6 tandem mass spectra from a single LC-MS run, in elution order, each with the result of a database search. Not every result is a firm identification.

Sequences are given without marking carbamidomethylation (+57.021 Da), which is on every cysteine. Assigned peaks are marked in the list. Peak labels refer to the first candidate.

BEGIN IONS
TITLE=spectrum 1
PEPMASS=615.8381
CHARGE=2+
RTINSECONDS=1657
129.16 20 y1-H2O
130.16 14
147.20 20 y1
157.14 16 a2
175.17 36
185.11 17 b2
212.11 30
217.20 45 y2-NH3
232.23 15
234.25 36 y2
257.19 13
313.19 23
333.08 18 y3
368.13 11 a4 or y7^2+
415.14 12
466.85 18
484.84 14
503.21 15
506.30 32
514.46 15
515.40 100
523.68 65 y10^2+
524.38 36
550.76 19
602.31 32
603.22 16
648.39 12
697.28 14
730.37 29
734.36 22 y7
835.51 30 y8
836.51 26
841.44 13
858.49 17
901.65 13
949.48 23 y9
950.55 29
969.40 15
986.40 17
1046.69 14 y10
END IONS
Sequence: LAPNTSSNIVSK, probability 0.99
Mods: none; Formula: C52H91N15O19; Calculated monoisotopic mass: 1229.6616 Da; Precursor mass error: +0.1 ppm; Share of listed intensity explained: 35%; Observed mass: 1229.662 Da; Peptide ends: one end was not made by the enzyme; Order taken from the database: L1-A2, S6-I9

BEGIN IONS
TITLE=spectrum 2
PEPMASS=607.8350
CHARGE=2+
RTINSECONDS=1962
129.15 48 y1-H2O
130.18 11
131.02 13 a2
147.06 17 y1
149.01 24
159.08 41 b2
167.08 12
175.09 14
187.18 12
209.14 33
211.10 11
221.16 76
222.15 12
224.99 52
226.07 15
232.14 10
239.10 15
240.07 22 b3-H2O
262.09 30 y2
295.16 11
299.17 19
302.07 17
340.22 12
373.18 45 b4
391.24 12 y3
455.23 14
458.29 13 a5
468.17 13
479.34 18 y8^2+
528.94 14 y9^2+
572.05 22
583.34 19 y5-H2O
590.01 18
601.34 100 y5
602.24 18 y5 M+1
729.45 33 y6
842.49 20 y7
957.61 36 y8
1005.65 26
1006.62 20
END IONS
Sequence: ASVN(+0.98)IKPLEDK, probability 0.99
Mods: deamidation on N4; Formula: C53H91N13O19; Calculated monoisotopic mass: 1213.6554 Da; Precursor mass error: +0.0 ppm; Share of listed intensity explained: 52%; Observed mass: 1213.655 Da; Order taken from the database: A1-S2, P7-L8

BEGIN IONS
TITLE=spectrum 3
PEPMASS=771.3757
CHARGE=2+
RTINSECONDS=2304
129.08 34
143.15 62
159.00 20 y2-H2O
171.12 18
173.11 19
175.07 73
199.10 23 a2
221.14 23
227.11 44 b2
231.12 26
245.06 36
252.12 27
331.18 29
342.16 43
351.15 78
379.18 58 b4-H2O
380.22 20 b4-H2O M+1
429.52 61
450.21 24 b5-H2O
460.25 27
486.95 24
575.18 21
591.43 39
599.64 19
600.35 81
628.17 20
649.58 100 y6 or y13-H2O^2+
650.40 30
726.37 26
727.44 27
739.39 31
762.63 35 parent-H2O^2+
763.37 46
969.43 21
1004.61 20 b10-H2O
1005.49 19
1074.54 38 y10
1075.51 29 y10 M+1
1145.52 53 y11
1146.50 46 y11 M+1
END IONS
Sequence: EPAVAGDRPELTEAS, probability 0.90
Mods: none; Formula: C64H104N18O26; Calculated monoisotopic mass: 1540.7369 Da; Precursor mass error: -0.0 ppm; Share of listed intensity explained: 35%; Observed mass: 1540.737 Da; Peptide ends: one end was not made by the enzyme; Order taken from the database: E1-P2, A3-V4, G6-S15

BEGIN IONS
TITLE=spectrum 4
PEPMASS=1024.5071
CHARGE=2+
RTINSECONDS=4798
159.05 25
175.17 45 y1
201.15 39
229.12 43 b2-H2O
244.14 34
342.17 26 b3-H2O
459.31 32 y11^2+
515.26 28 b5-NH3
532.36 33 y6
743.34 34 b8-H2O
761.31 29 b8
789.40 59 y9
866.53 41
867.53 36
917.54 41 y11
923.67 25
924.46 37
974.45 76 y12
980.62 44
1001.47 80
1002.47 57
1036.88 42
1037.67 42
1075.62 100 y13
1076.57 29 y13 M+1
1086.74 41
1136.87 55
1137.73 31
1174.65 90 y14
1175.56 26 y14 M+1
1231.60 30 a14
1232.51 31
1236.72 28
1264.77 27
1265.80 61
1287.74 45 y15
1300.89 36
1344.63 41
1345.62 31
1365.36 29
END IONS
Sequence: MDIN(+0.98)GASAIVTGGASGIGAASAR, probability 0.80; alternatively something else, probability 0.20
Observed mass: 2047.000 Da

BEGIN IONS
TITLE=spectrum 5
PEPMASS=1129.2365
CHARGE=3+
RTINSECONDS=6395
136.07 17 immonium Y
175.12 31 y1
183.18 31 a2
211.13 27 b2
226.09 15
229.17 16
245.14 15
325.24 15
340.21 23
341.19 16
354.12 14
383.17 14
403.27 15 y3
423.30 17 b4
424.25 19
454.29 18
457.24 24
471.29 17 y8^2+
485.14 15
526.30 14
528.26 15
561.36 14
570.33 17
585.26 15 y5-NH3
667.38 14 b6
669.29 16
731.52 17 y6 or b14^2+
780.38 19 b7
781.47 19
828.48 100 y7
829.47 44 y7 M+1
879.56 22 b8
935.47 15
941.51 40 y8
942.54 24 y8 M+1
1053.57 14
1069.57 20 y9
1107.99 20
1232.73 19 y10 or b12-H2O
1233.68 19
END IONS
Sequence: PLPDPFIVAATQNPIEYEGTYQLPEAQLDR, probability 0.90
Mods: none; Formula: C154H233N37O49; Calculated monoisotopic mass: 3384.6878 Da; Precursor mass error: -0.0 ppm; Share of listed intensity explained: 57%; Observed mass: 3384.688 Da; Order taken from the database: P1-L2, P3-D4, P5-F6, A9-Y21, P24-Q27, L28-D29

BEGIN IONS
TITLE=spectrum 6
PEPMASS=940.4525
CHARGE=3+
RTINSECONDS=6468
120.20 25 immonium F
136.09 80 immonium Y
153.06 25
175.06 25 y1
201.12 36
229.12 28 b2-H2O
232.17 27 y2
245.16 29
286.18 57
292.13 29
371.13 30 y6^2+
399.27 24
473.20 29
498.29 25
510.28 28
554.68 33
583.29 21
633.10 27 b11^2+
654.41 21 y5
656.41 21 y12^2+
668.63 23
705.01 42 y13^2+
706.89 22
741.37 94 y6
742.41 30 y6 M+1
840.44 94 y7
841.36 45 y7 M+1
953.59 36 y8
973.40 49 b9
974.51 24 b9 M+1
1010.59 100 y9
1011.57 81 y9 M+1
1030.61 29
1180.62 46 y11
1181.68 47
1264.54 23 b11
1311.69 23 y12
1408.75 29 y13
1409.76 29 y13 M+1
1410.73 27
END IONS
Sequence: VFAM(+15.99)HN(+0.98)GQAYQFPMGLGLVSQFFGR, probability 0.75; alternatively VFAM(+15.99)HNGQ(+0.98)AYQFPMGLGLVSQFFGR, probability 0.10; alternatively something else, probability 0.15
Observed mass: 2818.336 Da

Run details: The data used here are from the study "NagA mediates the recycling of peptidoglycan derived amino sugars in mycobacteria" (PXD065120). The biological source of the sample is Mycolicibacterium smegmatis. Experimental condition: material: whole cells; medium: Middlebrook 7H9; time: mid-exponential phase (OD600 0.8); genotype: nagA deletion mutant. The protein sample was treated with trypsin for digestion. Measurements were performed with Orbitrap Fusion as the instrument. MS2 resolution: low (0.5 m/z tolerance).